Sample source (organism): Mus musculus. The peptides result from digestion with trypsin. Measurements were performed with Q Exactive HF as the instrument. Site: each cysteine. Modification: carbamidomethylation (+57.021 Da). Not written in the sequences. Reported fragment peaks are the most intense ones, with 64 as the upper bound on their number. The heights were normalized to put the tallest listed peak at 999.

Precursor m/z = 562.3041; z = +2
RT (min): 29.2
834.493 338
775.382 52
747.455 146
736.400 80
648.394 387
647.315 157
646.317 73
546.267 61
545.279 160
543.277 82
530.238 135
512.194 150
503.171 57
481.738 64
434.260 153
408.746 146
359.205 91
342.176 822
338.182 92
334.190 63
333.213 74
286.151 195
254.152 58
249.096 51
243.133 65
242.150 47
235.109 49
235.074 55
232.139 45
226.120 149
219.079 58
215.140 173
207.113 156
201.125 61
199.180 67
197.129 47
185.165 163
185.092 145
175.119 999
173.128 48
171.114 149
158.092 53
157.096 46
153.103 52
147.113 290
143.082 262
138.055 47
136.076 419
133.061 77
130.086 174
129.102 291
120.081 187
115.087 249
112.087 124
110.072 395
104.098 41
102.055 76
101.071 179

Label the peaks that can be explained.
147.11,y1
333.21,y3
434.26,y4
648.39,y6
747.46,y7
834.49,y8
143.08,b2
129.10,y1-18
130.09,y1-17
408.75,y8-18^2
226.12,b3-64
115.09,a2

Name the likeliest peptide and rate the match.
AAM[Oxidation]SVTLTSVK (very high, 99%)

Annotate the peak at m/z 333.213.
For m/z 333.213, the assignment is y3: the last 3 residues (SVK), charge 1+.

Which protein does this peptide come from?
Sorbin and SH3 domain-containing protein 2 (Sorbs2, Q3UTJ2), residues 13 to 23.

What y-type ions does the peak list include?
y1, y3, y4, y6, y7 and y8.

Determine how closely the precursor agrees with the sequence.
The error is -1.6 ppm, given a calculated m/z of 562.3050.